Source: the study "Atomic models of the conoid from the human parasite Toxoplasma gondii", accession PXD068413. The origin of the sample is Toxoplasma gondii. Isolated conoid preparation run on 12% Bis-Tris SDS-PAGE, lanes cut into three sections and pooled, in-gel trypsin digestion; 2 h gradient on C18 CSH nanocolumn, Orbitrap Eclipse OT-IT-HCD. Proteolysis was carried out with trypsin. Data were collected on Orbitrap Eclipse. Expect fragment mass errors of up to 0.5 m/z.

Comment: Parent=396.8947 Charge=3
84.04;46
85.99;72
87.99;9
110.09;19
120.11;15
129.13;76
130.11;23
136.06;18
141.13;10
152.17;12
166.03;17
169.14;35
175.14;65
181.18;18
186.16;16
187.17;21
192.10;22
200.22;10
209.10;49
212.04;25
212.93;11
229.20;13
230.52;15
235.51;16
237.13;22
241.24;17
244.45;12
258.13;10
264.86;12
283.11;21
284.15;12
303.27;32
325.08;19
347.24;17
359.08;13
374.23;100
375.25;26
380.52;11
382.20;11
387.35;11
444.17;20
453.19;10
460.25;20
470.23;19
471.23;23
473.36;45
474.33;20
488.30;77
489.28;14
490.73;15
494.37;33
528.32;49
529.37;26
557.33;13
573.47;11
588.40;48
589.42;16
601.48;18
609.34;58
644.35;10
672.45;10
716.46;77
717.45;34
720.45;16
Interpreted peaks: y1 at 175.14 | y2 at 303.27 | y3 at 374.23 | y4 at 473.36 | y5 at 588.40 | b2 at 258.13 | b4 at 488.30 | b6 at 716.46 | b4-H2O at 470.23 | b4-NH3 at 471.23 | a4 at 460.25 | imm L/I at 85.99 | y3 13C at 375.25 | y4 13C at 474.33 | b4 13C at 489.28 | y5 13C at 589.42 | b6 13C at 717.45
Peptide call: TRETLDVAKR
Probability correct: 0.99
Modified residues: none
Theoretical neutral mass: 1187.6622 Da
Matched intensity: 42%
Bond coverage: 7 of 9
From protein: Uncharacterized protein (TGME49_250820, A0A125YIE5)